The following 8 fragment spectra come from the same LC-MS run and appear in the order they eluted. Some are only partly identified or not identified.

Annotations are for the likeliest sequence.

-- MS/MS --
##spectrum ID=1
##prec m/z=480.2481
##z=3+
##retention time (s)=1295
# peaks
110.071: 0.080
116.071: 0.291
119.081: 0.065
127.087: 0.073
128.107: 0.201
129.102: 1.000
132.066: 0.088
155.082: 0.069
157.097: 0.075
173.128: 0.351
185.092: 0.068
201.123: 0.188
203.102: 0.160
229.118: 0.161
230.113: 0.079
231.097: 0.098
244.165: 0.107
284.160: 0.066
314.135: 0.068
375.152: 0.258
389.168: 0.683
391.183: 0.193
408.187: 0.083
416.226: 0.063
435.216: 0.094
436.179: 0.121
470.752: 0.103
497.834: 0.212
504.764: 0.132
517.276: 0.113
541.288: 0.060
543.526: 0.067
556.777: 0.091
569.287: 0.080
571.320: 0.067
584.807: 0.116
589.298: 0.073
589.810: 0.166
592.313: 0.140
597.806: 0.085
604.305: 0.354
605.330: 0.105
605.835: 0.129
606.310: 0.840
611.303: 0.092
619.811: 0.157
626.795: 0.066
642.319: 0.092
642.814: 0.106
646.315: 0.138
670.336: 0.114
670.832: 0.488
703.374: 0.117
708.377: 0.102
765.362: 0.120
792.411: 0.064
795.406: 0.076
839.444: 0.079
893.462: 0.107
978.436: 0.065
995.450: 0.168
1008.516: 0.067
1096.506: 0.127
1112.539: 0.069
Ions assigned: [(116.07, "y1"), (244.17, "y2"), (571.32, "y6"), (708.38, "y7"), (1008.52, "y10"), (504.76, "y10^2+"), (569.29, "y11^2+"), (619.81, "y12^2+"), (670.34, "y13^2+"), (201.12, "b2"), (611.30, "y12-NH3^2+"), (284.16, "b3-H2O"), (173.13, "a2"), (110.07, "H immonium")]
Putative peptide: VTTETAQHAQGAKP
Assignment confidence: 0.99
Other contenders: n/a
Explained intensity: 19%
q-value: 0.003

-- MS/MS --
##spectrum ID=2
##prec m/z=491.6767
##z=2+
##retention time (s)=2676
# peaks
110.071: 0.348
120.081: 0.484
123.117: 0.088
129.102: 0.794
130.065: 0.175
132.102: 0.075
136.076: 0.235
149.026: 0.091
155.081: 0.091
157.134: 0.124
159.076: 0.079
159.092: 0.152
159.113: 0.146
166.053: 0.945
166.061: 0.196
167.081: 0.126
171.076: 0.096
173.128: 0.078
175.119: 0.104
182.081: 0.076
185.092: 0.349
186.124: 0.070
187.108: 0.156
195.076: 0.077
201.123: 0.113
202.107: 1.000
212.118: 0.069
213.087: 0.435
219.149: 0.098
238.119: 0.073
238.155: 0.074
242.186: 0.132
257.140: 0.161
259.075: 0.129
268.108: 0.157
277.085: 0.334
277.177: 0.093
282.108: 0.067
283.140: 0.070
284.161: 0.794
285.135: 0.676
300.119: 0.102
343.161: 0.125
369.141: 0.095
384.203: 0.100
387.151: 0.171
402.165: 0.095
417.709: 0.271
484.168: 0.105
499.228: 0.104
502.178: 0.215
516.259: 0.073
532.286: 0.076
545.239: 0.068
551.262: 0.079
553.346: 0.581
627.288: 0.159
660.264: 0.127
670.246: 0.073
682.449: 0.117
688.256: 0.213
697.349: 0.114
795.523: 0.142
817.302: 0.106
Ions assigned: [(166.05, "y1"), (213.09, "b2"), (300.12, "b3"), (387.15, "b4"), (502.18, "b5"), (688.26, "b6"), (817.30, "b7"), (277.09, "y2-H2O"), (195.08, "b2-H2O"), (282.11, "b3-H2O"), (369.14, "b4-H2O"), (484.17, "b5-H2O"), (670.25, "b6-H2O"), (185.09, "a2"), (660.26, "a6"), (159.09, "W immonium")]
Putative peptide: DPSSDWEM(+15.99)
Assignment confidence: 0.98
Other contenders: n/a
Explained intensity: 28%
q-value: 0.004

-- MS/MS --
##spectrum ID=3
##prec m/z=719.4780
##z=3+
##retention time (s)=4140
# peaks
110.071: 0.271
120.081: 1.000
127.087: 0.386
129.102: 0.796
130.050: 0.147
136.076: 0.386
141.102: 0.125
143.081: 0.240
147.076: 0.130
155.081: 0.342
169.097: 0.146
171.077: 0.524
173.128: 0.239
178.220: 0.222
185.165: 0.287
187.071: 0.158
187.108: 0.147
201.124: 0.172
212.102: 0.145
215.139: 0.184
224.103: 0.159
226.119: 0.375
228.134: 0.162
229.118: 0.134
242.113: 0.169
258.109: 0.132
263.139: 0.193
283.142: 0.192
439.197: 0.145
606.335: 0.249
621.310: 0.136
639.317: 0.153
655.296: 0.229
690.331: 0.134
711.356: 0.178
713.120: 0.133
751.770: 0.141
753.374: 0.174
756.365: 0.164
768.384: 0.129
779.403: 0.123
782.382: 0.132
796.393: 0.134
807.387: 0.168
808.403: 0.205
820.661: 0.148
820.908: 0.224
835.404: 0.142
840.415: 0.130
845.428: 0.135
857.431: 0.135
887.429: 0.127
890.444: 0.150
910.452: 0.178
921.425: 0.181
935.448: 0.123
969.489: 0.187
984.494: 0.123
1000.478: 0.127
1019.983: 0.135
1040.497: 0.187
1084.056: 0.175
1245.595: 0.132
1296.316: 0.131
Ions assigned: none made
Putative peptide: unidentified

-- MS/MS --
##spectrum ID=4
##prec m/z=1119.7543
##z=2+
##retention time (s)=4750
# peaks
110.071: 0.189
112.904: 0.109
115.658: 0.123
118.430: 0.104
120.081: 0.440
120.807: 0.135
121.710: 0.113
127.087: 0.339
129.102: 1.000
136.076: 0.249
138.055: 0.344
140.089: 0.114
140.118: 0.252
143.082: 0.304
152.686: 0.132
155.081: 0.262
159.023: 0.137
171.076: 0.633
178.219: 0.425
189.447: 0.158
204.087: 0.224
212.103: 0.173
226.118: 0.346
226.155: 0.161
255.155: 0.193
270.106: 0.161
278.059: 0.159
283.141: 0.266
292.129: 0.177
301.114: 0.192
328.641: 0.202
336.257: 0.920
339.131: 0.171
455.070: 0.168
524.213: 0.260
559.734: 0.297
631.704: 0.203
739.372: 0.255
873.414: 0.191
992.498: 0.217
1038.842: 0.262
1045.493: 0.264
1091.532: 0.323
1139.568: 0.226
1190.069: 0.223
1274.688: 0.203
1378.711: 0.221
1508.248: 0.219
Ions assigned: none made
Putative peptide: not identified

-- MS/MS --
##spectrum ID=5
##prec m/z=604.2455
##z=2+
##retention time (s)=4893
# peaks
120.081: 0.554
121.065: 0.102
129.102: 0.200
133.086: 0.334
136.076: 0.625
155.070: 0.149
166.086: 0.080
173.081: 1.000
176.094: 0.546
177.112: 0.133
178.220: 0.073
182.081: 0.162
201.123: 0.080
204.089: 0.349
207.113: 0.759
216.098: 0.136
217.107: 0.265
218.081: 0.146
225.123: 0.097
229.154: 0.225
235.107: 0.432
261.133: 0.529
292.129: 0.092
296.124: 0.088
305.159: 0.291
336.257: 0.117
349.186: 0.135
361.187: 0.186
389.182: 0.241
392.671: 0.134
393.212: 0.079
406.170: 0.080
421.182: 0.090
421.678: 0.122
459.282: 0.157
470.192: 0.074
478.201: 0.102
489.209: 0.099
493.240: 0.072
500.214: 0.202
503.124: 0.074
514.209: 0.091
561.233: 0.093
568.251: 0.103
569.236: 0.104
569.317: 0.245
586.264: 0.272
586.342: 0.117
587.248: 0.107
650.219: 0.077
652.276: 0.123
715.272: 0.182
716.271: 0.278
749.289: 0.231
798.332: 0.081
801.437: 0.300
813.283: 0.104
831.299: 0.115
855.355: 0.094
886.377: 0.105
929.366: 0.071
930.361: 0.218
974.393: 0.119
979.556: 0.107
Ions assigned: none made
Putative peptide: no peptide assigned

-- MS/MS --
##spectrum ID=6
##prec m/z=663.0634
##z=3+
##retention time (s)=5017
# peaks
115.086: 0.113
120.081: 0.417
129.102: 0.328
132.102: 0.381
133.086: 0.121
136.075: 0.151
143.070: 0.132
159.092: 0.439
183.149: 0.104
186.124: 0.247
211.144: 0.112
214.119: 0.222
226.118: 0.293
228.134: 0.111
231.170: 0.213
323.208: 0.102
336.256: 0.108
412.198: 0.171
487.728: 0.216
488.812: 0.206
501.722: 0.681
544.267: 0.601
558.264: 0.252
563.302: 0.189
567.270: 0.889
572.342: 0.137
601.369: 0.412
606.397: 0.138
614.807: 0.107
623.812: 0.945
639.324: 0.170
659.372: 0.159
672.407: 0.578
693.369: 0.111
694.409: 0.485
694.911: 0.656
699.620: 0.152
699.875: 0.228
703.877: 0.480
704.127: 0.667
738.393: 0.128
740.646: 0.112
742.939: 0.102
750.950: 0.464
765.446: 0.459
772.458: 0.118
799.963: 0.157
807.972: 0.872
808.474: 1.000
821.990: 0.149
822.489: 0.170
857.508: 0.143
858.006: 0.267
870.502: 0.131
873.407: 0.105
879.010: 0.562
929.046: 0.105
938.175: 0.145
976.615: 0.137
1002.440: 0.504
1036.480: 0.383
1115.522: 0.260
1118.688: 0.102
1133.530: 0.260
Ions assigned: [(132.10, "y1"), (231.17, "y2"), (1118.69, "b11"), (672.41, "b13^2+"), (765.45, "b14^2+"), (821.99, "b15^2+"), (879.01, "b16^2+"), (870.50, "b16-NH3^2+"), (115.09, "a2"), (159.09, "W immonium"), (822.49, "b15^2+ iso1")]
Putative peptide: AAPPKAVLKLEPQWINVL
Assignment confidence: 0.90
Other contenders: n/a
Explained intensity: 17%
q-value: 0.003

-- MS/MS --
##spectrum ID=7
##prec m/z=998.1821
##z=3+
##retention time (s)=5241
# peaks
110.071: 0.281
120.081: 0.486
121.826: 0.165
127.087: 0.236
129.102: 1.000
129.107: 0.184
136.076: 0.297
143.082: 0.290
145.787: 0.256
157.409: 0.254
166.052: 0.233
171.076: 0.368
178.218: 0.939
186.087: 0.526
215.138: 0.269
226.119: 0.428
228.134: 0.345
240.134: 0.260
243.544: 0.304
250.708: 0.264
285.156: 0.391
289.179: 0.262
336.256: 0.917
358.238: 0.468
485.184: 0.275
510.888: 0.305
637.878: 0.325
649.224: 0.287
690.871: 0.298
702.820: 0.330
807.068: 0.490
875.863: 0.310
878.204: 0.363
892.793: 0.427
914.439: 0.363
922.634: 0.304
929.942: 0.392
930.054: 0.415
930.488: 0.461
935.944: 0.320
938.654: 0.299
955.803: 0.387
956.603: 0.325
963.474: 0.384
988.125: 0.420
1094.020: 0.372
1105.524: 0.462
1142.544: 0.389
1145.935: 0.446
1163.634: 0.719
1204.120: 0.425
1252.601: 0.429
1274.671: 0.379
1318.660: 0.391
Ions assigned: none made
Putative peptide: not identified

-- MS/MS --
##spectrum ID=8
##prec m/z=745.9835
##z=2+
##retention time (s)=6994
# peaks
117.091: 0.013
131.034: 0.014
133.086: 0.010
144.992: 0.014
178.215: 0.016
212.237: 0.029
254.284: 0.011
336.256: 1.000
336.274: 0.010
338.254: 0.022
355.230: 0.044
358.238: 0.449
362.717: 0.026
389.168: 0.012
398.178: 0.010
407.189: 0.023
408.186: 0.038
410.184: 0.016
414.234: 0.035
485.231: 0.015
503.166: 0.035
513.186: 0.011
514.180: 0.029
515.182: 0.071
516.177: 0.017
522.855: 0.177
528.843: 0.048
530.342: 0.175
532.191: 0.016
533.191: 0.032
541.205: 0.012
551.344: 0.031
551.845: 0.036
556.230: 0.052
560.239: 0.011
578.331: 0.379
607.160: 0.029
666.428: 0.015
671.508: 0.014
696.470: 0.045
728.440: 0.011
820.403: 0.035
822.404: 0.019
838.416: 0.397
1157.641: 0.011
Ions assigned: none made
Putative peptide: unassigned

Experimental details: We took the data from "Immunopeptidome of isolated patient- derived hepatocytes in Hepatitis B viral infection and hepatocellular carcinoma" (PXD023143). Sample organism: Homo sapiens. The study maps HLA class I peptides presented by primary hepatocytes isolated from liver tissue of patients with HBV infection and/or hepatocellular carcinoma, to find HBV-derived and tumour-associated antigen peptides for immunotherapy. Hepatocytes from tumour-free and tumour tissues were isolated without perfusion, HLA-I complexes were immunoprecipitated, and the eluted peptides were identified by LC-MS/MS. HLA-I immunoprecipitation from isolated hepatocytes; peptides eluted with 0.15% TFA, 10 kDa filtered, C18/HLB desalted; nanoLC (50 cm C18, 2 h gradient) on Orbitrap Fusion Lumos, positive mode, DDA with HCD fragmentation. Recorded for this sample: extract: HLA-I bound peptides (immunoprecipitation). Take into account that no protease digestion was applied to these peptides. Setup: Orbitrap Fusion Lumos, HCD.